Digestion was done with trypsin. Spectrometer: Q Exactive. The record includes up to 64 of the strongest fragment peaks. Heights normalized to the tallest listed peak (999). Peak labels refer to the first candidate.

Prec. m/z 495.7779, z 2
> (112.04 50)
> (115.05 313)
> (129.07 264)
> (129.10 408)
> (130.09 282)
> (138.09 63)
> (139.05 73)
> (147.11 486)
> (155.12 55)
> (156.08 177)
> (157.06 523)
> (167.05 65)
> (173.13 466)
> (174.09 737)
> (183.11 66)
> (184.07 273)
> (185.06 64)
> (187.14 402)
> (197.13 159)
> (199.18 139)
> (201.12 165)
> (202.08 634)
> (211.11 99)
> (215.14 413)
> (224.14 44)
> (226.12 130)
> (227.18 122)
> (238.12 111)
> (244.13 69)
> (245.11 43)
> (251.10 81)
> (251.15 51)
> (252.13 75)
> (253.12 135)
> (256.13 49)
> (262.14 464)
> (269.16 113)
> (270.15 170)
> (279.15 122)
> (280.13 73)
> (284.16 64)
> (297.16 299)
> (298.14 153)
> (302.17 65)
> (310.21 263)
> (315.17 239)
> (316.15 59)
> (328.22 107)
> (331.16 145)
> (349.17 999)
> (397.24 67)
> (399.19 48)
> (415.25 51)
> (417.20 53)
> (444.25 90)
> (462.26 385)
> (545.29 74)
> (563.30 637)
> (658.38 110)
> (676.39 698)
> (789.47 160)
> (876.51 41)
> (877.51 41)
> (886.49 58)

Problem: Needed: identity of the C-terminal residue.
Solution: Lysine, i.e. K.

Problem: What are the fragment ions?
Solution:
147.11 → y1
262.14 → y2
349.17 → y3
462.26 → y4
563.30 → y5
676.39 → y6
789.47 → y7
876.51 → y8
202.08 → b2
315.17 → b3
129.10 → y1-H2O
130.09 → y1-NH3
244.13 → y2-H2O
245.11 → y2-NH3
331.16 → y3-H2O
444.25 → y4-H2O
545.29 → y5-H2O
658.38 → y6-H2O
184.07 → b2-H2O
185.06 → b2-NH3
297.16 → b3-H2O
298.14 → b3-NH3
174.09 → a2
173.13 → int. SI-CO
183.11 → int. SI-H2O
187.14 → int. LT-CO
197.13 → int. LT-H2O
199.18 → int. IL-CO
201.12 → int. SI
215.14 → int. LT
227.18 → int. IL
284.16 → int. TLS-H2O
302.17 → int. TLS
310.21 → int. ILT-H2O
316.15 → int. LSD
328.22 → int. ILT
415.25 → int. SILT
417.20 → int. TLSD
877.51 → y8+i

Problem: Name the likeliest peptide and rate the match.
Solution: NSILTLSDK [99%]